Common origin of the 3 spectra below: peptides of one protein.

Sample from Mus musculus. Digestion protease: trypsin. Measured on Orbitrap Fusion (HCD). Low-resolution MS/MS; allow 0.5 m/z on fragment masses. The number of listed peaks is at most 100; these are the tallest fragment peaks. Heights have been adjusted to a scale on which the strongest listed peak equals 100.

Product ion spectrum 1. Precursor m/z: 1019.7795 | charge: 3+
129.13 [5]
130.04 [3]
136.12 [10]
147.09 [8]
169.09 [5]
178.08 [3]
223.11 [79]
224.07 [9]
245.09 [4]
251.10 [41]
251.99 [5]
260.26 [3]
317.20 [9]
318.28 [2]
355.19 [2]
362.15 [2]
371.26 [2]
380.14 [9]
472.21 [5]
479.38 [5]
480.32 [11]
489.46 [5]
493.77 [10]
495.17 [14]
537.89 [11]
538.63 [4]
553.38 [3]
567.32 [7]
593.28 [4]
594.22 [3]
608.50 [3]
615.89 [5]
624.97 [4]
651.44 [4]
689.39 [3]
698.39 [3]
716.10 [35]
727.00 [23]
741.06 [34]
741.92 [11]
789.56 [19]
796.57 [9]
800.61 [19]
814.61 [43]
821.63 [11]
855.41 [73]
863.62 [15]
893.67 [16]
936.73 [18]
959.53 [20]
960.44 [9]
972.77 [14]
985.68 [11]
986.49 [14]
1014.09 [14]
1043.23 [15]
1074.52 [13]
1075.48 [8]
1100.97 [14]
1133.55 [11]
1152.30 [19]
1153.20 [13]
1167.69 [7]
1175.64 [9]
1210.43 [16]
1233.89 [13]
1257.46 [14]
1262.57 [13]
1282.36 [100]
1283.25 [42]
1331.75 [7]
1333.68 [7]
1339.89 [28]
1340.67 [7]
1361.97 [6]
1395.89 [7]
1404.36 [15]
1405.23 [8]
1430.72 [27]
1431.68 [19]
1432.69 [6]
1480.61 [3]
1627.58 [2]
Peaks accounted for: 1282.36 is y22²⁺ | 223.11 is a2 | 855.41 is y22³⁺ | 814.61 is b13²⁺ | 251.10 is b2 | 716.10 is y13²⁺ | 741.06 is b12²⁺ | 1339.89 is y23²⁺ | 1430.72 is y13 | 959.53 is y8 | 1152.30 is y20²⁺ | 1431.68 is y13+i | 789.56 is y14²⁺ | 936.73 is y24³⁺ | 893.67 is y23³⁺ | 1043.23 is y18²⁺ | 1404.36 is y24²⁺ | 1100.97 is y19²⁺ | 495.17 is b4 | 1014.09 is prec-H2O³⁺ | 1262.57 is y11 | 1074.52 is y9 | 1233.89 is y21²⁺ | 985.68 is y17²⁺ | 480.32 is y4 | 537.89 is y9²⁺ | 136.12 is imm. Y | 960.44 is y8+i | 380.14 is b3 | 1175.64 is y10 | 796.57 is y7 | 317.20 is y3 | 1075.48 is y9+i | 147.09 is y1 | 1333.68 is y12 | 129.13 is y1-H2O | 608.50 is y5 | 1480.61 is b12 | 260.26 is y2 | 1627.58 is b13 | 355.19 is y6²⁺ | 362.15 is b3-H2O
Best hit: SYEDPYCDDRVHFPASTDYSTQYGLK, probability 0.99

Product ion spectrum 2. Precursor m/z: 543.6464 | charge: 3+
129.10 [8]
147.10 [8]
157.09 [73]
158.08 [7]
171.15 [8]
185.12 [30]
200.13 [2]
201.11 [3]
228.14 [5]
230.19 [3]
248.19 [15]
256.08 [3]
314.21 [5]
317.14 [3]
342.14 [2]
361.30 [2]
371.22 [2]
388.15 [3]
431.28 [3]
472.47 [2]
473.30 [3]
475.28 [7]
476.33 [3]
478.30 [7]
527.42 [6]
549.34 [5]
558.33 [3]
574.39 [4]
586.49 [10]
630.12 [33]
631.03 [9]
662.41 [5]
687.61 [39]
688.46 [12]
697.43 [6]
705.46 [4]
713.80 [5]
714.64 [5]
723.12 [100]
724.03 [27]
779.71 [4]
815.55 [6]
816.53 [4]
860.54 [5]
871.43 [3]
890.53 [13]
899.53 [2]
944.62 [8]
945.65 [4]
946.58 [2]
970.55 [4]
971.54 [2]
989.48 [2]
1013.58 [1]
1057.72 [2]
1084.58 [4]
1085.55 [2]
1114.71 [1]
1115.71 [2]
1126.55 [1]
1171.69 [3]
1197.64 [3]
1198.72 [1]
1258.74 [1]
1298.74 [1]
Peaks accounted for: 723.12 is y14²⁺ | 157.09 is a2 | 687.61 is y13²⁺ | 630.12 is y12²⁺ | 185.12 is b2 | 248.19 is y2 | 586.49 is y11²⁺ | 129.10 is y1-H2O | 147.10 is y1 | 944.62 is y8 | 475.28 is y4 | 815.55 is y7 | 228.14 is a3 | 945.65 is y8+i | 779.71 is y15²⁺ | 574.39 is y5 | 230.19 is y2-H2O | 256.08 is b3 | 1171.69 is y11 | 476.33 is y4+i | 361.30 is y3 | 1057.72 is y9 | 371.22 is b4 | 1114.71 is y10 | 1258.74 is y12
Best hit: ALADSGGIEKLVNITK, probability 0.99

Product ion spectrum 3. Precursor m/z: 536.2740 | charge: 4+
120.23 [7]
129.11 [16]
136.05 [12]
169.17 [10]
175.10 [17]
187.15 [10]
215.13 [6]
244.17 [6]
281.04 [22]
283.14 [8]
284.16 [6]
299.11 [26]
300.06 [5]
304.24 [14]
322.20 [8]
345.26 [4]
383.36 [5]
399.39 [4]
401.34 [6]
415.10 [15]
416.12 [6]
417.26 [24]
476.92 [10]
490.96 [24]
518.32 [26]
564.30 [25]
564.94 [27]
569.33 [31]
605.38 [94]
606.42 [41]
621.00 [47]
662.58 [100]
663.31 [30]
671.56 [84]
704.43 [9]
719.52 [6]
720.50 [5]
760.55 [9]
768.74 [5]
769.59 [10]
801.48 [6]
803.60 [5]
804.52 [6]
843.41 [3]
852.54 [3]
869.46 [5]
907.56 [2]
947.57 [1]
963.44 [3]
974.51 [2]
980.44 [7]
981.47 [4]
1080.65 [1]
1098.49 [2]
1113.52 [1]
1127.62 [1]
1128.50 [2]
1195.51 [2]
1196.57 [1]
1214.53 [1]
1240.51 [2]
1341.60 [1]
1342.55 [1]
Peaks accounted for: 662.58 is b11-H2O²⁺ | 605.38 is y5 | 671.56 is b11²⁺ | 621.00 is b10²⁺ | 606.42 is y5+i | 518.32 is y4 | 564.30 is b9²⁺ | 417.26 is y3 | 490.96 is b8²⁺ | 175.10 is y1 | 304.24 is y2 | 769.59 is b13²⁺ | 760.55 is b13-H2O²⁺ | 704.43 is y6 | 283.14 is b3-H2O | 980.44 is b8 | 120.23 is imm. F | 244.17 is b2 | 401.34 is y7²⁺ | 801.48 is y7 | 399.39 is y3-H2O | 981.47 is b8+i | 843.41 is b7 | 963.44 is b8-NH3 | 1341.60 is b11 | 1342.55 is b11+i | 1127.62 is b9
Best hit: KDGWNQNHFITPVSTLER, probability 0.99

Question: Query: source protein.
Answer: Plakophilin-4 (Pkp4, Q68FH0).

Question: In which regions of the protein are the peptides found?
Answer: ALADSGGIEKLVNITK (954-969), KDGWNQNHFITPVSTLER (1002-1019), SYEDPYCDDRVHFPASTDYSTQYGLK (1136-1161).

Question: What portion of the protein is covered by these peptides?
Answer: The coverage comes to 60 of 1190 residues, or 5%.